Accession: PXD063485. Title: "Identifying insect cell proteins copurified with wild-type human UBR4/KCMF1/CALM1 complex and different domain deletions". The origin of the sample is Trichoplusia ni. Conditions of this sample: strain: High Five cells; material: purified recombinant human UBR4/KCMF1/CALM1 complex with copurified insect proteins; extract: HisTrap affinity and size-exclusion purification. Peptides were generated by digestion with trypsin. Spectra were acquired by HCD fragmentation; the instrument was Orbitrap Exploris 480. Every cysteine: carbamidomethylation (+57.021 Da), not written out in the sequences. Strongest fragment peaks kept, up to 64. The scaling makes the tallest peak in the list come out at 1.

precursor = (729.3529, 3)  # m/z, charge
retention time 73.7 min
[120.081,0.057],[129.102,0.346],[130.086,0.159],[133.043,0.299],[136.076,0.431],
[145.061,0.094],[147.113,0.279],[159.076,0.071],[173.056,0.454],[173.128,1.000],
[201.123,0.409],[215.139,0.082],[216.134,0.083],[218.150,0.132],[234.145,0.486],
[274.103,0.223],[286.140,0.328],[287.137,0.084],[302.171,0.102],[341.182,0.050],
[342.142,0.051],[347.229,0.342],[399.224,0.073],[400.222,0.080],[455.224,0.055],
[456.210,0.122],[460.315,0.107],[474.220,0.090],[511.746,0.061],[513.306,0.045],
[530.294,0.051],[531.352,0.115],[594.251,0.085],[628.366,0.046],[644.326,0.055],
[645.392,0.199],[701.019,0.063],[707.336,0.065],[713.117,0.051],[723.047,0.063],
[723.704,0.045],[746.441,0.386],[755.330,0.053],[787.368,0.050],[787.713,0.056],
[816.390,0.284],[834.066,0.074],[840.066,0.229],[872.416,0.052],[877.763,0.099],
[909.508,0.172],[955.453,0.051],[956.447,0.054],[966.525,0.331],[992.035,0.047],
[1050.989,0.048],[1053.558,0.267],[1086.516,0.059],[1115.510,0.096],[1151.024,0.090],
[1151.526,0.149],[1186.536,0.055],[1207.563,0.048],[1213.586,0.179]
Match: SLTGDLGGNGTCSGYTNAIISK - confident
Modified residues: only the fixed ones | Chemical formula: C90H148N26O35S | Calculated mass: 2185.0321 Da | Mass error: +2.2 ppm | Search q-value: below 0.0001 | Neutral mass: 2185.037 Da
Peak annotations:
y1 147.113
y2 234.145
y3 347.229
y4 460.315
y5 531.352
y6 645.392
y7 746.441
y8 909.508
y9 966.525
y10 1053.558
y11 1213.586
b2 201.123
b3 302.171
b5 474.220
b7 644.326
b10 872.416
y1-H2O 129.102
y1-NH3 130.086
y2-H2O 216.134
y6-NH3 628.366
b4-H2O 341.182
b5-H2O 456.210
b11-H2O 955.453
a2 173.128
SG internal 145.061
TG internal 159.076
GD internal 173.056
LT internal 215.139
TGD internal 274.103
GDL internal 286.140
TNA internal 287.137
TNAI internal 400.222
C(cam) immonium 133.043
Y immonium 136.076